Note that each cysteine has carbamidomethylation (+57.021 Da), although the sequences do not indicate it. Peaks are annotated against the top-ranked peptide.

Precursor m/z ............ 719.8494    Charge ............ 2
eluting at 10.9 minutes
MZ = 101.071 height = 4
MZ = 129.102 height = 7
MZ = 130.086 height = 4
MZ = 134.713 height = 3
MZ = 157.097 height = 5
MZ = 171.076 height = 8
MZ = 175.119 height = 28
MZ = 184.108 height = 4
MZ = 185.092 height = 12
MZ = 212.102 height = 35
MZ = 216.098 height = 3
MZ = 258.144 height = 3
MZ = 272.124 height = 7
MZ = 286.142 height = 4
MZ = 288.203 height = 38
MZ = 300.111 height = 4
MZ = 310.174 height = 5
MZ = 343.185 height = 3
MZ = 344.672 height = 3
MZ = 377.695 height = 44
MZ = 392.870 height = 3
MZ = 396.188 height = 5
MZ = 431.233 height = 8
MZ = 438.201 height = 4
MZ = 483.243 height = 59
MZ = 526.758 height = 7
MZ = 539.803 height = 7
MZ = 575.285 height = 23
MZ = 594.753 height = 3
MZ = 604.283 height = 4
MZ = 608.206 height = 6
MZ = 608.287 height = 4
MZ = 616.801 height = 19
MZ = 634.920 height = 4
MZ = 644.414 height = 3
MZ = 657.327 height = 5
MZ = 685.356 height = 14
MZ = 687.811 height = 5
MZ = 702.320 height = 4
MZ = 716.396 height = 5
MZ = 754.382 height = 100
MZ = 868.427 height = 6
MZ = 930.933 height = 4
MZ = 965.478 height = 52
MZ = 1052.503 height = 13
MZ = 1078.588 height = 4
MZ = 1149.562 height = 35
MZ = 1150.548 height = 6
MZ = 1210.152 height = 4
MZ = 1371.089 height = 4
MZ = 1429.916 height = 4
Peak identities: y1 (175.119) | y3 (431.233) | y5 (657.327) | y6 (754.382) | y6^2 (377.695) | y7 (868.427) | y8 (965.478) | y8^2 (483.243) | y9 (1052.503) | y9^2 (526.758) | y10 (1149.562) | y10^2 (575.285) | y11-18^2 (616.801) | b2-18 (171.076) | b3-18 (272.124) | internal PS-28 (157.097) | internal PN-28 (184.108) | internal PS (185.092) | internal PN (212.102) | internal STP (286.142) | internal PSPN (396.188) | immonium Q (101.071)
Possible sequences:
#1 TSTPSPNPPEQQR | 99%
Modified residues: none; Formula: C59H95N19O23; Precursor error: -0.4 ppm; Share of listed intensity explained: 74%; Source protein: EF-hand calcium-binding domain-containing protein 5 (EFCAB5, A4FU69); Residues: 498-510

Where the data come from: The sample was taken from Homo sapiens. The sample: material: ejaculated spermatozoa. Proteins were proteolysed with trypsin. Fragmentation used: HCD.